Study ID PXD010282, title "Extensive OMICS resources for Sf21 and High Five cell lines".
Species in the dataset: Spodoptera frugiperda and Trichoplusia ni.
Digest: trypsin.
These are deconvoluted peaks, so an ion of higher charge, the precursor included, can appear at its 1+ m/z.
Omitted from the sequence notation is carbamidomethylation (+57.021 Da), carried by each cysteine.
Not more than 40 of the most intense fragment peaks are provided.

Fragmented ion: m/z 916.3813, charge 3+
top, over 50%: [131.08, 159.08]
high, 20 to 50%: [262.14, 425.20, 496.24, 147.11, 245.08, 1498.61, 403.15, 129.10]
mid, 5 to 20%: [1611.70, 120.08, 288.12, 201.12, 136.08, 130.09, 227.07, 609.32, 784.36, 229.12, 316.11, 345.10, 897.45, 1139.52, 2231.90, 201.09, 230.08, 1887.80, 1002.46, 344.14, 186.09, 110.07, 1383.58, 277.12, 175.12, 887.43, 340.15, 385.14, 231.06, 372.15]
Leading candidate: SAEDLDDNFELDDEHDFMLAYDK
Posterior probability: 0.99
Other possibilities: none found
Modified residues: none
Theoretical neutral mass: 2746.1228 Da
Precursor error: -0.3 ppm
Matched intensity: 93%
Backbone bonds with an ion: 16 of 22
Source protein: Nucleolar protein 14 homolog (LOC118270217, A0A9R0D6I3)
Location: 318-340
Protein's organism: Spodoptera frugiperda
Neutral mass: 2746.122 Da
Order taken from the database: S1-A2, D6-N8, F9-E10, D13-E14, F17-M18
Peak identities:
131.08 a2
159.08 b2
262.14 y2
425.20 y3
496.24 y4
147.11 y1
245.08 int ED
1498.61 y12
403.15 b4
129.10 y1-H2O
1611.70 y13
120.08 imm. F
288.12 b3
201.12 int DL-CO
136.08 imm. Y
130.09 y1-NH3
227.07 int ED-H2O
609.32 y5
229.12 int DL
316.11 int AED
345.10 int DDN
1139.52 y9
2231.90 y18
201.09 int AE
230.08 int DN
1887.80 y15
1002.46 y8
344.14 int DLD
110.07 imm. H
1383.58 y11
277.12 int FE
887.43 y7
385.14 b4-H2O
231.06 int DD